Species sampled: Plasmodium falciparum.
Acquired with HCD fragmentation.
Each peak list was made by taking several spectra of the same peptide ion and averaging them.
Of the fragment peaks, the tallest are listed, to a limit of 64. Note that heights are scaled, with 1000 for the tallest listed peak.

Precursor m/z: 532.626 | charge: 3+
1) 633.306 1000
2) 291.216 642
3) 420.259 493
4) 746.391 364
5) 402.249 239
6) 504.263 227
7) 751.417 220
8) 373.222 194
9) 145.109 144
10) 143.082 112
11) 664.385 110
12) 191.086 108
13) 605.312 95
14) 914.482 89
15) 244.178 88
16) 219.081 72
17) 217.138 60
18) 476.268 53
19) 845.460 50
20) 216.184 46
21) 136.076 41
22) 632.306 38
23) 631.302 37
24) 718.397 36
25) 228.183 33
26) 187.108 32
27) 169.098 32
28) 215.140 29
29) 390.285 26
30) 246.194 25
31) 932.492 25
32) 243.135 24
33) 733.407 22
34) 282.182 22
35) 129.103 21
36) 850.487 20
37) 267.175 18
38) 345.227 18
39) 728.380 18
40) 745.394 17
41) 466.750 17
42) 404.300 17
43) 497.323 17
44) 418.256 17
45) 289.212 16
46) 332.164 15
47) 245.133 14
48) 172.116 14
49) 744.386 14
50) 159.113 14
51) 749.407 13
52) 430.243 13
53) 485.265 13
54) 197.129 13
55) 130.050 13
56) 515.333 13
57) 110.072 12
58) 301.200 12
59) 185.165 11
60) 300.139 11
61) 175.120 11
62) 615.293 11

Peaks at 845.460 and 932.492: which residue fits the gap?
Observed 87.032, residue mass 87.032, matched to serine (S).

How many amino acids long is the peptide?
11 residues long.

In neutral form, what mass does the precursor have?
Multiplying (m/z − 1.00728) by 3 gives a neutral mass of 1594.856 Da.

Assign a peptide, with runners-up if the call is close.
[+144.1021]-VEMEIVSMLEK[+144.1021]
Chance of being right: 99%

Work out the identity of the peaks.
145.109 = cleaved tag, 159.113 = VS-CO internal, 169.098 = VS-H2O internal, 187.108 = VS internal, 191.086 = SM-CO internal, 215.140 = EI-CO internal, 216.184 = a(1), 217.138 = ML-CO internal, 219.081 = SM internal, 243.135 = EI internal, 244.178 = b(1), 245.133 = ML internal, 267.175 = y(3)^2+, 291.216 = y(1), 332.164 = SML internal, 345.227 = a(2), 373.222 = b(2), 402.249 = y(2)-H2O, 420.259 = y(2), 476.268 = a(3), 504.263 = b(3), 515.333 = y(3)-H2O, 605.312 = a(4), 615.293 = b(4)-H2O, 633.306 = b(4), 664.385 = y(4), 718.397 = a(5), 728.380 = b(5)-H2O, 733.407 = y(5)-H2O, 746.391 = b(5), 751.417 = y(5), 845.460 = b(6), 850.487 = y(6), 914.482 = b(7)-H2O, 932.492 = b(7)

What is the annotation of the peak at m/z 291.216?
m/z 291.216 corresponds to y(1), i.e. the last residue (K), charge 1+.